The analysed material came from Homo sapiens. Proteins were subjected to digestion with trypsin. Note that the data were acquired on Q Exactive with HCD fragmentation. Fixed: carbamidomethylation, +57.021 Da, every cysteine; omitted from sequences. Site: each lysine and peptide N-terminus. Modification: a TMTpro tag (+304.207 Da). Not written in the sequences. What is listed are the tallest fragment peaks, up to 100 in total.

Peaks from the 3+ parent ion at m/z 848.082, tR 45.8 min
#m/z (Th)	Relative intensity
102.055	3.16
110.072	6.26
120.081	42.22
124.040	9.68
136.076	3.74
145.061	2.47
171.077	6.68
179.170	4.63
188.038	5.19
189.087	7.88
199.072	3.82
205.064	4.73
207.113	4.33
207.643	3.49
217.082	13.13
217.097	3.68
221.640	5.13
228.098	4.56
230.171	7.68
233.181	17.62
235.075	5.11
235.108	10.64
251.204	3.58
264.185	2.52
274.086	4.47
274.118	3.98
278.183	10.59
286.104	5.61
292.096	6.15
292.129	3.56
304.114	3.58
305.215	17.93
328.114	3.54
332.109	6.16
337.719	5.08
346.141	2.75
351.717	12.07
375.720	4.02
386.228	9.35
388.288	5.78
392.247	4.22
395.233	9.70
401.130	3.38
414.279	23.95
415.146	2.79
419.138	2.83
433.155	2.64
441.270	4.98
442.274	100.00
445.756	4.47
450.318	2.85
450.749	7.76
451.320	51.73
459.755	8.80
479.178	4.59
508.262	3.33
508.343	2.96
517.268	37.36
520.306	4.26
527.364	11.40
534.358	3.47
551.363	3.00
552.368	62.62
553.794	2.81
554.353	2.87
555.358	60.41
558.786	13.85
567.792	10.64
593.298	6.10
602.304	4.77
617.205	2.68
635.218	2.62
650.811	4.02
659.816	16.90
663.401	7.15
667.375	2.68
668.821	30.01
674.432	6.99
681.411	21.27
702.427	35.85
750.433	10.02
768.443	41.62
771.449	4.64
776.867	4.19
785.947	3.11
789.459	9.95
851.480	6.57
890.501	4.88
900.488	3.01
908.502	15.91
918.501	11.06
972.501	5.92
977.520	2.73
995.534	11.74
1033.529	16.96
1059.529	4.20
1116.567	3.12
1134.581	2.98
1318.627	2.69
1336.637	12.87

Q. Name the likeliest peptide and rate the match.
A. HIFSEDTSDFSGM[Oxidation]SETK (firm)

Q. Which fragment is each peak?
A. 442.274 [b(1)+]; 552.368 [y(2)+]; 555.358 [b(2)+]; 451.320 [y(1)+]; 120.081 [immonium F]; 768.443 [y(4)+]; 517.268 [b(6)++]; 702.427 [b(3)+]; 668.821 [b(9)++]; 414.279 [a(1)+]; 681.411 [y(3)+]; 305.215 [whole tag]; 1033.529 [b(6)+]; 659.816 [b(9)-H2O++]; 908.502 [y(6)-CH4SO+]; 558.786 [b(7)-H2O++]; 217.082 [internal-SE]; 1336.637 [b(9)+]; 351.717 [b(3)++]; 995.534 [y(7)-CH4SO+]; 527.364 [a(2)+]; 918.501 [b(5)+]; 235.108 [internal-FS]; 567.792 [b(7)++]; 278.183 [b(2)++]; 750.433 [y(4)-H2O+]; 789.459 [b(4)+]; 395.233 [b(4)++]; 386.228 [b(4)-H2O++]; 459.755 [b(5)++]; 189.087 [internal-TS]; 450.749 [b(5)-H2O++]; 663.401 [y(3)-H2O+]; 674.432 [a(3)+]; 171.077 [internal-TS-H2O]; 851.480 [y(5)-CH4SO+]; 110.072 [immonium H]; 332.109 [internal-SED]; 292.096 [internal-SGM[Oxidation]]; 972.501 [y(6)+]; 286.104 [internal-DTS-H2O]; 221.640 [b(1)++]; 235.075 [internal-M[Oxidation]S]; 890.501 [a(5)+]; 602.304 [b(8)-H2O++]; 205.064 [internal-GM[Oxidation]]; 771.449 [b(4)-H2O+]; 479.178 [internal-FSED]; 274.086 [internal-SGM[Oxidation]-H2O]; 207.113 [internal-FS-CO]; 1059.529 [y(7)+]; 776.867 [b(11)-H2O++]; 375.720 [y(4)-H2O++]; 274.118 [internal-FSG-H2O]; 199.072 [internal-SE-H2O]; 217.097 [internal-FS-H2O]; 304.114 [internal-DTS]; 292.129 [internal-FSG]; 534.358 [y(2)-H2O+]; 508.262 [b(6)-H2O++]; 102.055 [immonium E]; 1116.567 [b(7)-H2O+]; 900.488 [b(5)-H2O+]; 1134.581 [b(7)+]; 419.138 [internal-DTSD]; 1318.627 [b(9)-H2O+]; 433.155 [internal-SEDT]; 145.061 [internal-SG]